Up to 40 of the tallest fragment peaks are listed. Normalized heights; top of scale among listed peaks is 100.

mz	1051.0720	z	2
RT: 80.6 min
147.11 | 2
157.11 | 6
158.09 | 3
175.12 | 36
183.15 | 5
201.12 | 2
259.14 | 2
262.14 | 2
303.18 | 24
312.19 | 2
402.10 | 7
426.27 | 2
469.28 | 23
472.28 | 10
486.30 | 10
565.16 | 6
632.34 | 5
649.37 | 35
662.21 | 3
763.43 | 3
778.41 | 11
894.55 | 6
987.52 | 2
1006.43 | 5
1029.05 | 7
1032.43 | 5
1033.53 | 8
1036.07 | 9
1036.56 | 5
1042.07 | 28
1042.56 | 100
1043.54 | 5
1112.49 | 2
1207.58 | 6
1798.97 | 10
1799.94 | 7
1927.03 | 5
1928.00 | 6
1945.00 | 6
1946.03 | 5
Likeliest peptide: RQGIQVLVSTSNVSSLEGAR
Estimated confidence: 60%
Next best: another sequence or form, probability 40%
Explained peaks: 175.12 [y_1], 303.18 [y_3], 632.34 [y_6], 1207.58 [y_12], 894.55 [b_8], 1798.97 [b_17], 1927.03 [b_19], 157.11 [y_1-H2O], 158.09 [y_1-NH3], 1799.94 [y_18-NH3], 1928.00 [y_19-NH3], 1042.07 [parent-H2O++], 1042.56 [parent-NH3++], 201.12 [int SL]

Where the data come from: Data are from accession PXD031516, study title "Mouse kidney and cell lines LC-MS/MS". The biological material was derived from Mus musculus. The sample: genotype: wild type. Proteolytic enzyme: trypsin. The spectra were recorded with HCD fragmentation.